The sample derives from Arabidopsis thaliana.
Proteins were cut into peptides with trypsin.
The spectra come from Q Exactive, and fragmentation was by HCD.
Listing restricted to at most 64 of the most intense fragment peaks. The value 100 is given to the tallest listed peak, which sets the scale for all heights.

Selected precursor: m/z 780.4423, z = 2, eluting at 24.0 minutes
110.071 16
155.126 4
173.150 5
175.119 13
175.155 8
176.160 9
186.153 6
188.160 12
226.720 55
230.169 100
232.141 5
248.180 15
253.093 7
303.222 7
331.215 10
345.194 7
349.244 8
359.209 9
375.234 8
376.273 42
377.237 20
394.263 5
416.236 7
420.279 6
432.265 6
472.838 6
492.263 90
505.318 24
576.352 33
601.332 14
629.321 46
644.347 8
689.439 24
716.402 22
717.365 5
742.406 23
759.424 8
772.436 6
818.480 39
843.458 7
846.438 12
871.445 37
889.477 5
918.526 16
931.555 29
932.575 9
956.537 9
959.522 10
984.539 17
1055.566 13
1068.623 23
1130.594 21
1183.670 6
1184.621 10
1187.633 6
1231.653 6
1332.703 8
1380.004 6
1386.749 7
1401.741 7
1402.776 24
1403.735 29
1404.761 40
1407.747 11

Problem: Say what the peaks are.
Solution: 376.273 = y1 +K[TMT6plex] | 505.318 = y2 +E | 576.352 = y3 +A | 689.439 = y4 +L | 818.480 = y5 +E | 931.555 = y6 +I | 1068.623 = y7 +H | 377.237 = b1 +[TMT6plex]-F | 492.263 = b2 +D | 629.321 = b3 +H | 742.406 = b4 +I | 871.445 = b5 +E | 984.539 = b6 +L | 1055.566 = b7 +A | 1184.621 = b8 +E | 349.244 = a1 | 601.332 = a3 | 843.458 = a5 | 956.537 = a6 | 253.093 = internal-DH | 110.071 = H immonium | 230.169 = cleaved tag

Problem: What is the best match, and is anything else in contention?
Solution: [TMT6plex]-FDHIELAEK[TMT6plex] [99%]